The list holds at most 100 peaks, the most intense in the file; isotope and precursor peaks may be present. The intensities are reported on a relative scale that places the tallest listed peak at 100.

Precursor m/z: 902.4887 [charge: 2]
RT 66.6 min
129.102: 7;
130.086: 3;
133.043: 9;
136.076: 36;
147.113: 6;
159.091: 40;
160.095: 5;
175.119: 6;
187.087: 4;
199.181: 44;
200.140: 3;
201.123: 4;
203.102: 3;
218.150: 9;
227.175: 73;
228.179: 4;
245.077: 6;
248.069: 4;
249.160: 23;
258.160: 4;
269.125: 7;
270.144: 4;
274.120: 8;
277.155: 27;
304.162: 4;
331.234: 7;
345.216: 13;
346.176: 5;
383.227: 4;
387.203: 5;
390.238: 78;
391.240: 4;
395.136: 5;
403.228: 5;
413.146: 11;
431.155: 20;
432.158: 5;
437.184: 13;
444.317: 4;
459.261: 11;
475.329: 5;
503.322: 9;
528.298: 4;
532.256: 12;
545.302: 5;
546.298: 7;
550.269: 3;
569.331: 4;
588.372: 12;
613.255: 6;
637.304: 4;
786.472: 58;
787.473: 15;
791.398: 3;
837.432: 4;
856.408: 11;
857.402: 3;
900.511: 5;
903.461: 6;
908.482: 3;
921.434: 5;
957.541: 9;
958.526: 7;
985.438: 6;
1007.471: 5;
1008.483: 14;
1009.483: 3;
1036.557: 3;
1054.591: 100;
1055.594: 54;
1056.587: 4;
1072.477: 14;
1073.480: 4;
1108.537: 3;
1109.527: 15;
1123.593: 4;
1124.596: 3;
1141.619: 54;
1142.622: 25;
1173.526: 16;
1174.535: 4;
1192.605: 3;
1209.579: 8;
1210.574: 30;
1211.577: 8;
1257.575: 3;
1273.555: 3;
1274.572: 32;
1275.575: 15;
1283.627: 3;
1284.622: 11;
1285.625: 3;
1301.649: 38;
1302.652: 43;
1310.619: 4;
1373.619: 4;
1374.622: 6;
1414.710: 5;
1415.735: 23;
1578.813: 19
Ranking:
1) IIYLC(+57.02)SPGNPTGSLLAK (0.99)
Modified residues: carbamidomethylation on C5
Formula: C81H134N20O24S
Calculated mass: 1802.9601 Da
Bonds covered: 13 of 16
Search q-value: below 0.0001
Protein match: histidinol-phosphate transaminase (SMACR_00990, A0A8S8ZLS9)
Residues: 179-195
Observed mass: 1802.963 Da
Interpreted peaks:
y1	147.11
y2	218.15
y3	331.23
y4	444.32
y6	588.37
y8	786.47
y9	900.51
y10	957.54
y11	1054.59
y12	1141.62
y13	1301.65
b2	227.18
b3	390.24
b4	503.32
y1-H2O	129.10
y1-NH3	130.09
y2-H2O	200.14
y2-NH3	201.12
y13-NH3	1284.62
y16-NH3++	837.43
a2	199.18
a4	475.33
int(C(+57.02)S)	248.07
int(IY-CO)	249.16
int(PGN)	269.13
int(LC(+57.02))	274.12
int(IY)	277.16
int(YLC(+57.02))	437.18
int(IYLC(+57.02))	550.27
int(PTGSLL)	569.33
imm C(cam)	133.04
imm Y	136.08
b2 13C	228.18
b3 13C	391.24
y8 13C	787.47
y11 13C	1055.59
y12 13C	1142.62
y13-NH3 13C	1285.63
y13 13C	1302.65

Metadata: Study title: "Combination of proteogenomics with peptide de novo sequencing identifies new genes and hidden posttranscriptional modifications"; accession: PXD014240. The biological source of the sample is Sordaria macrospora. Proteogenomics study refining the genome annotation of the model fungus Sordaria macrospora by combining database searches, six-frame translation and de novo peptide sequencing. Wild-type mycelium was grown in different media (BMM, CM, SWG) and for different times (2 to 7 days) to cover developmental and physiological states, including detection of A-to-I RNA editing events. Conditions of this sample: strain: R19027 (wild type); genotype: wild type; genome: PRJNA391581; material: mycelium; time: 7 days; medium: BMM liquid medium; method: trypsin digestion, pH 8. Enzyme used for proteolysis: trypsin.